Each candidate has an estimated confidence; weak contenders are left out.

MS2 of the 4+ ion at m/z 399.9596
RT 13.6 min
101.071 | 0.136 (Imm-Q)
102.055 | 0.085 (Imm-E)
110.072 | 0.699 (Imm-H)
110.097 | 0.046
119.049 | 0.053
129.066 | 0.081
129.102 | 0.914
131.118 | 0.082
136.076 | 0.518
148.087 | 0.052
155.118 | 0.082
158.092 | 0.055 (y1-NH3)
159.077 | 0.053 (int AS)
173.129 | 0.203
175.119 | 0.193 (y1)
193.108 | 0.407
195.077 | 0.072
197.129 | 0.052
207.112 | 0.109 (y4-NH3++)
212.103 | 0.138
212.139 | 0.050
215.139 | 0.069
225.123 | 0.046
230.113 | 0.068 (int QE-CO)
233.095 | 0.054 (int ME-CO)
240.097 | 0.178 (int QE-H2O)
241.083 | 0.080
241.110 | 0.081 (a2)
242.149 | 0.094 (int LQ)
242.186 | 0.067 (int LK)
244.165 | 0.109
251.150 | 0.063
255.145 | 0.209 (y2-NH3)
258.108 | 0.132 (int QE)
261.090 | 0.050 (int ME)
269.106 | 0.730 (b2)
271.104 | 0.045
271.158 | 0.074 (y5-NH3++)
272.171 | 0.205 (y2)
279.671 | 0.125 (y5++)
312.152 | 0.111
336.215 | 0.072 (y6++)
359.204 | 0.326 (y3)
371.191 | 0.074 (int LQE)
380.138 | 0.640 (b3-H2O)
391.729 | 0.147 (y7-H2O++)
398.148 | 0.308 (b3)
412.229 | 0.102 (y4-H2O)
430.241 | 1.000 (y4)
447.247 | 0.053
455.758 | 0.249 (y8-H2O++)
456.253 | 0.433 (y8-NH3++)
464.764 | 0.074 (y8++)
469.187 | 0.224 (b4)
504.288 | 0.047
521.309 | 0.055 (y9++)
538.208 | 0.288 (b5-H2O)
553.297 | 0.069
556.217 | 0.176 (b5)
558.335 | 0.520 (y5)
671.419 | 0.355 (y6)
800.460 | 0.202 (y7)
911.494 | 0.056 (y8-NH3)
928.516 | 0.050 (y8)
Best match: HMEASLQELKASPR [99%]
Calculated mass: 1595.8090 Da | Precursor error: +0.2 ppm | Bonds covered: 12 of 13 | Protein's organism: Homo sapiens | Residues whose order the peaks leave open: H1-M2

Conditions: Material from Homo sapiens was analysed. Digested with trypsin. Fragmentation method: HCD.